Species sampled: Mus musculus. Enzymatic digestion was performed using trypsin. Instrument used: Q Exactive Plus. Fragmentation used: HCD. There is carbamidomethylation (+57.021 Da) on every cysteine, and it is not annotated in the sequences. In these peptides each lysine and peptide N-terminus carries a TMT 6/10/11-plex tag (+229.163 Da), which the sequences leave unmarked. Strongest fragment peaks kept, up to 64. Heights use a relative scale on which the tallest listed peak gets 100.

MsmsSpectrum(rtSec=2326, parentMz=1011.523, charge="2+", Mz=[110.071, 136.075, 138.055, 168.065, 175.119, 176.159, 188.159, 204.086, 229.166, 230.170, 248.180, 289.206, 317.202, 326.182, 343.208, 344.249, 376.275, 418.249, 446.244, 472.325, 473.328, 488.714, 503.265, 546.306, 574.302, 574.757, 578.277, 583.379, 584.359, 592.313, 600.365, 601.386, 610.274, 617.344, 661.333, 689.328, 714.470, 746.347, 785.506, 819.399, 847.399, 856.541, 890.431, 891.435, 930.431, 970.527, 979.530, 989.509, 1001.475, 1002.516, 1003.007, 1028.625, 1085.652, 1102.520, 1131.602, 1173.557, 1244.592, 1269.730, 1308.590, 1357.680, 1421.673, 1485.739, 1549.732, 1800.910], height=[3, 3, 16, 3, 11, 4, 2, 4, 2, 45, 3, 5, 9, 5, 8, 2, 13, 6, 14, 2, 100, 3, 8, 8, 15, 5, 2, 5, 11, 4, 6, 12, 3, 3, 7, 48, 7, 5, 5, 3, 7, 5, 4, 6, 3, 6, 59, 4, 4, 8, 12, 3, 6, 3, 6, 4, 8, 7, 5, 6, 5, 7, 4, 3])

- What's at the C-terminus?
  Lysine (K).

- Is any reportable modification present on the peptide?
  Yes. Mods: deamidation on N5 and oxidation on M8.

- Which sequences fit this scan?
  SEGAN[Deamidated]GTM[Oxidation]ATAAIQPK, very strong

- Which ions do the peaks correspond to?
  y1 = 376.28 | y2 = 473.33 | y3 = 601.39 | y4 = 714.47 | y5 = 785.51 | y6 = 856.54 | y8 = 1028.63 | b1 = 317.20 | b2 = 446.24 | b3 = 503.27 | b4 = 574.30 | b5 = 689.33 | b6 = 746.35 | b7 = 847.40 | b12 = 1308.59 | b13 = 1421.67 | b14 = 1549.73 | y3-H2O = 583.38 | y3-NH3 = 584.36 | y11-CH4SO = 1269.73 | b8-CH4SO = 930.43 | b9-CH4SO = 1001.48 | b10-CH4SO = 1102.52 | b11-CH4SO = 1173.56 | b12-CH4SO = 1244.59 | b13-CH4SO = 1357.68 | b14-CH4SO = 1485.74 | a1 = 289.21 | a2 = 418.25 | a4 = 546.31 | a5 = 661.33 | a7 = 819.40 | parent-CH4SO++ = 979.53 | parent-H2O++ = 1002.52 | parent-NH3++ = 1003.01 | whole tag = 230.17

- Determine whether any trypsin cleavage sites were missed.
  No site was missed.

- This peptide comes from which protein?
  SH3 domain-containing kinase-binding protein 1 (Sh3kbp1, Q8R550), residues 237 to 252.

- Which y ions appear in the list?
  y1, y2, y3, y4, y5, y6 and y8.